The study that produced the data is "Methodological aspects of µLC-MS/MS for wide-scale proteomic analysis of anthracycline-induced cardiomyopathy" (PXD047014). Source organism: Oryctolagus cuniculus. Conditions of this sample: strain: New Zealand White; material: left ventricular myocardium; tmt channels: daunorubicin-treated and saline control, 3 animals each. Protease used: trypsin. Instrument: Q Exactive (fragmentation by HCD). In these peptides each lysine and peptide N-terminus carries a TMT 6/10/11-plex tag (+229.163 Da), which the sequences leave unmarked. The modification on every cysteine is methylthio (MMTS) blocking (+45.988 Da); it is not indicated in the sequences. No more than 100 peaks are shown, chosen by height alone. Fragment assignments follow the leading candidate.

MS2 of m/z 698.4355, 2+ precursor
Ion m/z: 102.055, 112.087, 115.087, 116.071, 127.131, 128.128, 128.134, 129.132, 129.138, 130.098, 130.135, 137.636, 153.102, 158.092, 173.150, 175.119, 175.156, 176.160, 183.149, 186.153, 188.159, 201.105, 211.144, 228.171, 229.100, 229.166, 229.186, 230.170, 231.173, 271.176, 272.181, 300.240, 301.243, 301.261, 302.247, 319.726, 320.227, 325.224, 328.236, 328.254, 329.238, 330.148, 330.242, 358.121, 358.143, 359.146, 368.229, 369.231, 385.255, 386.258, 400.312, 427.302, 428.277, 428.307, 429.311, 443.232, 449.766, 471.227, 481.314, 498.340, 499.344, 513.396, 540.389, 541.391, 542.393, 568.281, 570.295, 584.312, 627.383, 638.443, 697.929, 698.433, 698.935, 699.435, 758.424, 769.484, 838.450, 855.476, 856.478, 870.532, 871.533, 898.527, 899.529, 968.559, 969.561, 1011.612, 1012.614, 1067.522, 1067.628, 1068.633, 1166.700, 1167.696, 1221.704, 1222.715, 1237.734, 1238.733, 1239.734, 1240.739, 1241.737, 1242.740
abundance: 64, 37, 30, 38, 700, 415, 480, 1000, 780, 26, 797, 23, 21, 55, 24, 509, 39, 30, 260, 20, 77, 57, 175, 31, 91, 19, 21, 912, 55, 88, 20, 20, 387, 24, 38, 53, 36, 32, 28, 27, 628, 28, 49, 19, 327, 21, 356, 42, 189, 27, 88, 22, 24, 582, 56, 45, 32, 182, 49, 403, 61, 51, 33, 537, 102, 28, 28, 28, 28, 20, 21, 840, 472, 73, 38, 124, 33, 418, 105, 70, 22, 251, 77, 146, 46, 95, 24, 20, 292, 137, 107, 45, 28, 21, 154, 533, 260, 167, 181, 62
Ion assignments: y1 +R at 175.119, y3 +PI at 385.255, y4 +L at 498.340, y5 +E at 627.383, y6 +M at 758.424, y7 +P at 855.476, y8 +L at 968.559, y9 +V at 1067.628, b1 +V at 329.238, b2 +V at 428.307, b3 +L at 541.391, b4 +P at 638.443, b5 +M at 769.484, b6 +E at 898.527, b7 +L at 1011.612, y1-NH3 at 158.092, y2-NH3 at 271.176, y3-NH3 at 368.229, y4-NH3 at 481.314, y7-NH3 at 838.450, a1 at 301.243, a2 at 400.312, a3 at 513.396, a6 at 870.532, p++ at 698.433, int LP-CO at 183.149, int PM-CO at 201.105, int LP at 211.144, int PM at 229.100, int PME at 358.143, int LPME at 471.227, int PMELP at 568.281, imm. E at 102.055, imm. R-NH3 at 112.087, cleaved tag at 230.170, reporter at 127.131, reporter at 128.128, reporter at 128.134, reporter at 129.132, reporter at 129.138, reporter at 130.135, cleaved tag M+1 at 231.173, y2-NH3 M+1 at 272.181, a1 M+1 at 302.247, b1 M+1 at 330.242, int PME M+1 at 359.146, y3-NH3 M+1 at 369.231, y3 M+1 at 386.258, b2 M+1 at 429.311, y4 M+1 at 499.344, b3 M+1 at 542.393, p++ M+1 at 698.935, p++ M+2 at 699.435, y7 M+1 at 856.478, a6 M+1 at 871.533, b6 M+1 at 899.529, y8 M+1 at 969.561, b7 M+1 at 1012.614, y9 M+1 at 1068.633
Best match: VVLPMELPIR (almost certain)
Chemical formula: C62[13C]4H115N14[15N]O15S
Calculated monoisotopic mass: 1394.8522 Da
Precursor error: +3.0 ppm
Bond coverage: 8 of 9
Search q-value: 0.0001
Measured neutral mass: 1394.856 Da